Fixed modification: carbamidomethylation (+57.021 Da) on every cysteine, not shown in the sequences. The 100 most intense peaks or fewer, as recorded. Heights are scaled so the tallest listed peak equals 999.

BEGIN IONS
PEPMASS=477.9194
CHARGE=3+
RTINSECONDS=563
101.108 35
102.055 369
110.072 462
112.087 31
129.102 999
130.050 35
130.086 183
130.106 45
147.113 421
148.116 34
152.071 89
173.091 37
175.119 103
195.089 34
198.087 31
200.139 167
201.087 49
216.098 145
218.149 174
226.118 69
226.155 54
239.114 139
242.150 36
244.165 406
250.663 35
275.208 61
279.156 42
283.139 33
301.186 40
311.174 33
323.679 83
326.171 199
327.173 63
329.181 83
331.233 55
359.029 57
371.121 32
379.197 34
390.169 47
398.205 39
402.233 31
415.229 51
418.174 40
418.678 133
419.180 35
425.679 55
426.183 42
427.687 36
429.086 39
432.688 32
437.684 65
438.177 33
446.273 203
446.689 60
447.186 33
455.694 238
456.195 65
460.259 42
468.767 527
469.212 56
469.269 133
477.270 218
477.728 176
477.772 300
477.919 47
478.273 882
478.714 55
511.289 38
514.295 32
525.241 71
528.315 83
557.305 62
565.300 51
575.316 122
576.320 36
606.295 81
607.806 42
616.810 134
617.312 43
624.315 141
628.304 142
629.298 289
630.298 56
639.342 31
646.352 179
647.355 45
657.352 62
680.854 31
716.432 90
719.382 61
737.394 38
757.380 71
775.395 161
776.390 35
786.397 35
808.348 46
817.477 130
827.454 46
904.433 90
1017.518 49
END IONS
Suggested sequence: AKTNLEEAEGNKK [0.99]
Formula: C59H102N18O23
Theoretical neutral mass: 1430.7365 Da
Bonds covered: 11 of 12
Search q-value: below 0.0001
Source protein: ATP synthase epsilon chain, chloroplastic (atpE, P06285)
Protein's organism: Marchantia polymorpha
Order not shown by the fragments: G10-N11
Interpreted peaks:
129.102 → y1-H2O
147.113 → y1
102.055 → imm E
446.273 → y4
130.086 → y1-NH3
646.352 → y6
200.139 → b2
775.395 → y7
616.810 → y11(2+)
575.316 → y5
904.433 → y8
528.315 → b5
323.679 → y6(2+)
329.181 → b6(2+)
757.380 → y7-H2O
657.352 → b6
557.305 → y5-H2O
275.208 → y2
415.229 → b4
1017.518 → y9
477.919 → parent(3+)
647.355 → y6 M+1
130.106 → y1-H2O M+1
617.312 → y11(2+) M+1
607.806 → y11-H2O(2+)
279.156 → y5-H2O(2+)
301.186 → b3
398.205 → b4-NH3
511.289 → b5-NH3
576.320 → y5 M+1
101.108 → imm K
786.397 → b7
148.116 → y1 M+1
379.197 → y7-H2O(2+)
680.854 → y12(2+)
639.342 → b6-H2O
Further peaks fit a co-eluting peptide: HTSAQVIAK [z=2] - y2 218.149, b2 239.114, y3 331.233, b5 525.241, y7 716.432, b7 737.394, y8 817.477

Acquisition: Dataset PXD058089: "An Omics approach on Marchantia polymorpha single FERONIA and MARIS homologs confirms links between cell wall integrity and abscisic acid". The biological source of the sample is Marchantia polymorpha. enzyme=trypsin. The fragmentation method was HCD, and the measurements were made on Q Exactive Plus.